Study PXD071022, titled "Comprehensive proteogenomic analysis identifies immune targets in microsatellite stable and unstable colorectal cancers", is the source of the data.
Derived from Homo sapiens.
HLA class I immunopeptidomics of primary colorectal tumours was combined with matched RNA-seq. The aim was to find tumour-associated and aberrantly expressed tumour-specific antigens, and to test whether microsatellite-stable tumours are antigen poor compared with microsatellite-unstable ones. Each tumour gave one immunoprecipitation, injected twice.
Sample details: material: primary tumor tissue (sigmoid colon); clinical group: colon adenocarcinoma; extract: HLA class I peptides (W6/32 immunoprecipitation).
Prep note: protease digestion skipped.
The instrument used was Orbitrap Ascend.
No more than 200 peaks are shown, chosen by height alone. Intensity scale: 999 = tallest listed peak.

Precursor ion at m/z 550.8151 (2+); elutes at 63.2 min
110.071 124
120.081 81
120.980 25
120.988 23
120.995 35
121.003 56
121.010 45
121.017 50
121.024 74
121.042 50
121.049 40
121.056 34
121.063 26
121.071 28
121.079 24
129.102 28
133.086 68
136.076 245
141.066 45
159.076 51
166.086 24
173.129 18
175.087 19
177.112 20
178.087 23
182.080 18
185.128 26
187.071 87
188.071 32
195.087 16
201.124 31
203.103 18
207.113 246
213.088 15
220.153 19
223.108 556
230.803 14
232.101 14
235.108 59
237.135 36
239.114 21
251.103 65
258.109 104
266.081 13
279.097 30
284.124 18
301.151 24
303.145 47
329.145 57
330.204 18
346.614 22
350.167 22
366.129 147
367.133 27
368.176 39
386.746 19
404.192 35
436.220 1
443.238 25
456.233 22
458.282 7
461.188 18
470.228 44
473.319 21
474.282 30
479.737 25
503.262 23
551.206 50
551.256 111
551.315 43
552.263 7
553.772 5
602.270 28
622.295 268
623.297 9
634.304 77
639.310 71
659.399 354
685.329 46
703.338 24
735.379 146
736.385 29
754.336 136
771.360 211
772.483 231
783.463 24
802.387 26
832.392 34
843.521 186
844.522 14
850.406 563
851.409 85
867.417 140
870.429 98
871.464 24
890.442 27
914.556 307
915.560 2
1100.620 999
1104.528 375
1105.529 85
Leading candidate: GEAALGKRLW
Match confidence: 0.99
Formula: C50H81N15O13
Mass error: +1.7 ppm
Bond coverage: 5 of 9
Source protein: Polyunsaturated fatty acid lipoxygenase ALOX15 (ALOX15, P16050)
Taxon: Homo sapiens
Residues the ladder does not order: G1-E2, G6-K7, R8-W10
Explained peaks: y3 474.282, y5 659.399, y5++ 330.204, y6 772.483, y6++ 386.746, y7 843.521, y8 914.556, b2 187.071, b3 258.109, b4 329.145, a2 159.076, a4 301.151, precursor 1100.620, y7 iso1 844.522, y8 iso1 915.560
Probably co-isolated: SYDLANRDF (2+, m/z 550.75): y1 166.086, b2 251.103, b3 366.129, y4 551.256, y5 622.295, y6 735.379, y7 850.406